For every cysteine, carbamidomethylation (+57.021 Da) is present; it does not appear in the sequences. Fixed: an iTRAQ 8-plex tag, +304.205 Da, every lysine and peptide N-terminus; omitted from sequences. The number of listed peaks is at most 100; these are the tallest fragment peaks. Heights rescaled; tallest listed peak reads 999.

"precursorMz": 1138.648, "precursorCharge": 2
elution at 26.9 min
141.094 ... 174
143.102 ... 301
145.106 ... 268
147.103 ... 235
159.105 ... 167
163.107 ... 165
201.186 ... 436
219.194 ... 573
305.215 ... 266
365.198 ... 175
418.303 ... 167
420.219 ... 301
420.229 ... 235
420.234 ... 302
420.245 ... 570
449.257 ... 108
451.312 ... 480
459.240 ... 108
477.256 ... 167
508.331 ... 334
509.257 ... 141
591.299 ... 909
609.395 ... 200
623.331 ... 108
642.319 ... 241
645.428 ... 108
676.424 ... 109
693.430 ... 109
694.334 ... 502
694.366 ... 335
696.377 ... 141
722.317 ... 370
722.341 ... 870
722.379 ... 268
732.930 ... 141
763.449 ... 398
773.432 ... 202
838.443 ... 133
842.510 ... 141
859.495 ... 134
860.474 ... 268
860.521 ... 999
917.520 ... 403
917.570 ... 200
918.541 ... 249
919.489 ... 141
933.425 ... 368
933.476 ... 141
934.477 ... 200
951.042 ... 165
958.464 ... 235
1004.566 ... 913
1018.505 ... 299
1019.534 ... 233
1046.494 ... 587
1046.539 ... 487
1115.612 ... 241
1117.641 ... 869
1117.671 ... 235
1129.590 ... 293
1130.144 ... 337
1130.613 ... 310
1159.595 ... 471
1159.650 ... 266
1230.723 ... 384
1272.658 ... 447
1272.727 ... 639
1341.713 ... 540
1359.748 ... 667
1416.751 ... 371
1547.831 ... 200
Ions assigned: {"y1": 451.31, "y2": 508.33, "y3": 609.40, "y5": 763.45, "y6": 860.52, "y7": 917.52, "y8": 1004.57, "y9": 1117.64, "y10": 1230.72, "b1": 420.23, "b2": 477.26, "b3": 591.30, "b4": 722.34, "b6": 933.43, "b7": 1046.54, "b8": 1159.60, "b9": 1272.66, "b10": 1359.75, "b11": 1416.75, "y6-18": 842.51, "b2-18": 459.24, "b10-18": 1341.71, "a2": 449.26}
Interpretation: DGNMPNLILSGPPGTGK (0.99)
Elemental formula: C85[13C]14H166N26[15N]2O30S
Explained intensity: 47%
Backbone bonds with an ion: 14 of 16
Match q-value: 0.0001
Residues the ladder does not order: P5-N6, P13-G14

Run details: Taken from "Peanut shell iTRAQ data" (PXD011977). The specimen is from Arachis hypogaea. Recorded for this sample: run type: fraction series; material: shell; extract: high-pH reversed-phase peptide fraction; itraq channels: mixed treatment conditions. Digestion of the proteins employed trypsin. For these measurements the instrument was TripleTOF 5600.